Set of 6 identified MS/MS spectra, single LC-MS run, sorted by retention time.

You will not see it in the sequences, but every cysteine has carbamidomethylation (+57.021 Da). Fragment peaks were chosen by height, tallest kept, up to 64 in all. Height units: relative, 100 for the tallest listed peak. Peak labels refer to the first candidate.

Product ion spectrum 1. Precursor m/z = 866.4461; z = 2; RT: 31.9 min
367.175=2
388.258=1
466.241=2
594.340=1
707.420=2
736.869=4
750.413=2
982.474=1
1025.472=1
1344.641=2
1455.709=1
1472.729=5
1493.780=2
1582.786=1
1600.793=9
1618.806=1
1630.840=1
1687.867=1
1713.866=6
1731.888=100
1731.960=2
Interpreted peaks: y_3 388.258, y_7 750.413, y_9 1025.472, y_13 1493.780, y_14 1630.840, b_3 367.175, b_4 466.241, b_5 594.340, b_6 707.420, b_8 982.474, b_12 1344.641, b_13 1472.729, b_13(2+) 736.869, b_14 1600.793, b_13-NH3 1455.709, b_14-H2O 1582.786, p 1731.888
Top candidate: THQVKICDFGSAKQL
Probability: 99%
Monoisotopic mass: 1730.8774 Da; Cleavages seen: 10 of 14

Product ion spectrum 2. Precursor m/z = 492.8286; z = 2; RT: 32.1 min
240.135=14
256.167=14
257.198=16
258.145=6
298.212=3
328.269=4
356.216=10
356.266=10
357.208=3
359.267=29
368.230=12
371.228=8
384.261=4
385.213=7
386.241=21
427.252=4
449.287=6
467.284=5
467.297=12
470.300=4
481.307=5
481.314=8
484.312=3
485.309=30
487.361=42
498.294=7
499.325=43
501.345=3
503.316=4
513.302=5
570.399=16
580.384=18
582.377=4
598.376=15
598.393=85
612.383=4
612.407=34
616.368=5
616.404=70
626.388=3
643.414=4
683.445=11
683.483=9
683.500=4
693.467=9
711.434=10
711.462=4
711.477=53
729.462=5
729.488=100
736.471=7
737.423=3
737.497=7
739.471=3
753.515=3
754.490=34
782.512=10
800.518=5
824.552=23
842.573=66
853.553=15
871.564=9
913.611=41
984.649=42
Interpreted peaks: y_3 359.267, y_4 487.361, y_5 616.404, y_6 729.488, y_7 842.573, y_8 913.611, b_3 256.167, b_5 498.294, b_6 626.388, b_7 754.490, b_8 853.553, y_5-H2O 598.393, y_6-H2O 711.477, b_7-H2O 736.471, a_5 470.300, p-NH3(2+) 484.312, p 984.649, internal EK-H2O 240.135, internal KK 257.198, internal EK 258.145, internal ALL 298.212, internal KKV 356.266, internal EKK-H2O 368.230, internal LEK 371.228, internal EKK 386.241, internal EKKV 485.309, internal LEKK 499.325
Top candidate: AALLEKKVL
Probability: 99%
Monoisotopic mass: 983.6379 Da; Cleavages seen: 8 of 8

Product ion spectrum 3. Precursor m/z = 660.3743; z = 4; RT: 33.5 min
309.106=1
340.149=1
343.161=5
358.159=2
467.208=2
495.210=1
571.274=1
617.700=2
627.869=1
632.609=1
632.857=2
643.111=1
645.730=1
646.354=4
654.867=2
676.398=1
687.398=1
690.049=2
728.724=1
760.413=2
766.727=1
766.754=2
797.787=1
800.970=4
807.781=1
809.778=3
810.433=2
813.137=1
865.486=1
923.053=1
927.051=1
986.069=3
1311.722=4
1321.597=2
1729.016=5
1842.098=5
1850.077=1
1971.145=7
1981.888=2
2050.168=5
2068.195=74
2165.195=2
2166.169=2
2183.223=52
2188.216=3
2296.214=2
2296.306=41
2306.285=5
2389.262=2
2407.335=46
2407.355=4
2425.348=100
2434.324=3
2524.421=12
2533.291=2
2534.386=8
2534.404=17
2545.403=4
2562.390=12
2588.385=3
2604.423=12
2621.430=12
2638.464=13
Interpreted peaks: y_11(2+) 687.398, y_14 1729.016, y_15 1842.098, y_16 1971.145, y_16(2+) 986.069, y_17 2068.195, y_18 2183.223, y_19 2296.306, y_20 2425.348, y_21 2524.421, b_3 343.161, b_5 571.274, y_17-H2O 2050.168, y_18-H2O 2165.195, y_20-H2O 2407.335, p 2638.464
Top candidate: NVEIDPEIQKVKSREREQIKSL
Probability: 90%
Monoisotopic mass: 2637.4450 Da; Cleavages seen: 9 of 21

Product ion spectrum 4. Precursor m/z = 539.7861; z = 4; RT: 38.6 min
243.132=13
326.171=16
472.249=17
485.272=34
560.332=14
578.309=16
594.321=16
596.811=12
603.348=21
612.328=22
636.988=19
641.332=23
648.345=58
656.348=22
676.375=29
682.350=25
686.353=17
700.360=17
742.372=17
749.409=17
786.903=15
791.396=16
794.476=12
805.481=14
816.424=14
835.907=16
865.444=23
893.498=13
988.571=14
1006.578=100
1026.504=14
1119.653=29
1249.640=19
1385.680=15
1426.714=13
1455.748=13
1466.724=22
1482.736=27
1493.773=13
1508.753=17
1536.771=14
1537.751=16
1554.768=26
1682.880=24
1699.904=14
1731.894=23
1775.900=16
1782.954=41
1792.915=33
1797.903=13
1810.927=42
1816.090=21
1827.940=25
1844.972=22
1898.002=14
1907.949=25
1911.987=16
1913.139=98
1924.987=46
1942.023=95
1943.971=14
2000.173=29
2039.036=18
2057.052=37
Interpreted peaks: y_6 603.348, y_8 865.444, y_13 1493.773, y_15 1731.894, y_16 1844.972, y_17 1942.023, y_18 2057.052, y_18(3+) 686.353, b_7 791.396, y_2-NH3 243.132, y_11-NH3 1249.640, y_16-NH3 1827.940, y_17-NH3 1924.987, y_18-H2O 2039.036, b_13-NH3 1536.771, internal DPL 326.171, internal PLTHQV 676.375
Top candidate: VDPLTHQVKICDFGSAKQL
Probability: 90%
Monoisotopic mass: 2155.1096 Da; Cleavages seen: 8 of 18
Probably mixed in: KQEVAGSSPELVNKLIPDHIKRQL [z=5] - b_4 485.272, b_7 700.360, y_8 1006.578, y_15 1816.090, y_16 1913.139, y_17 2000.173

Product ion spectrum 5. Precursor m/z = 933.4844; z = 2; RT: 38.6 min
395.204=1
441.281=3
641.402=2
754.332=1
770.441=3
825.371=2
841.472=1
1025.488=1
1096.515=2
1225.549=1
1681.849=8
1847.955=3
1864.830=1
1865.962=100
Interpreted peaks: y_3 395.204, y_6 754.332, y_7 825.371, y_9 1025.488, y_10 1096.515, y_11 1225.549, y_15 1681.849, b_4 441.281, b_6 641.402, b_7 770.441, b_8 841.472, p 1865.962
Top candidate: ALKQSLEASLAETEGRY
Probability: 99%
Monoisotopic mass: 1864.9531 Da; Cleavages seen: 8 of 16

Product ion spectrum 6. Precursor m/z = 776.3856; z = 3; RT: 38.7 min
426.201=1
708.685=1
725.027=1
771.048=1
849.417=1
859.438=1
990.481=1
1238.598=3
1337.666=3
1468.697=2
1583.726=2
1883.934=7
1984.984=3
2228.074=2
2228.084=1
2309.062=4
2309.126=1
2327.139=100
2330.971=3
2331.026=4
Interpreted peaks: y_7 859.438, y_8 990.481, y_16 1883.934, y_17 1984.984, y_20 2228.074, b_12 1238.598, b_13 1337.666, b_14 1468.697, b_15 1583.726, b_5-H2O 426.201, p 2327.139
Top candidate: VGGETPSPRYGHVMDIAAQRW
Probability: 90%
Monoisotopic mass: 2326.1277 Da; Cleavages seen: 7 of 20

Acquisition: The sample was sourced from Arabidopsis thaliana. Recombinant proteins run on SDS-PAGE, Coomassie-stained bands excised and digested with trypsin or chymotrypsin; nano-LC C18 reversed-phase separation with data-dependent MS/MS on a timsTOF Pro (PASEF) or Orbitrap Fusion (HCD, ion trap MS2). The digesting enzyme was chymotrypsin.